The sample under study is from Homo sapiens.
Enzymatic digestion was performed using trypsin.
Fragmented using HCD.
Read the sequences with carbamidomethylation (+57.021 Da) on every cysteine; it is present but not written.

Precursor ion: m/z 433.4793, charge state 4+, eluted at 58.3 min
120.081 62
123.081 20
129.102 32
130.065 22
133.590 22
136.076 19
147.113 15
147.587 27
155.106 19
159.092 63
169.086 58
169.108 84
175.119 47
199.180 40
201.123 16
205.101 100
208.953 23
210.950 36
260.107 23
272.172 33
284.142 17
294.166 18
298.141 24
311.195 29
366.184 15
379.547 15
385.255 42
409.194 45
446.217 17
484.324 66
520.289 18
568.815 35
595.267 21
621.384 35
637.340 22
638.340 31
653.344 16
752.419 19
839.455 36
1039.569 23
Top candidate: HRN(deam)WPSLSMHVLPR
Estimated confidence: confident
PTMs: deamidation on N3
Molecular formula: C77H119N25O19S
Monoisotopic mass: 1729.8835 Da
Precursor error: +2.7 ppm
Intensity explained: 54%
From protein: Laminin subunit alpha-5 (LAMA5, O15230)
Position in protein: 3360-3373
Annotated peaks: [(175.119, "y1"), (272.172, "y2"), (385.255, "y3"), (484.324, "y4"), (621.384, "y5"), (311.195, "y5^2"), (752.419, "y6"), (839.455, "y7"), (1039.569, "y9"), (520.289, "y9^2"), (568.815, "y10^2"), (379.547, "y10^3"), (294.166, "b2"), (147.587, "b2^2"), (409.194, "b3"), (205.101, "b3^2"), (298.141, "b4^2"), (653.344, "y11-NH3^2"), (201.123, "internal SL"), (159.092, "imm. W")]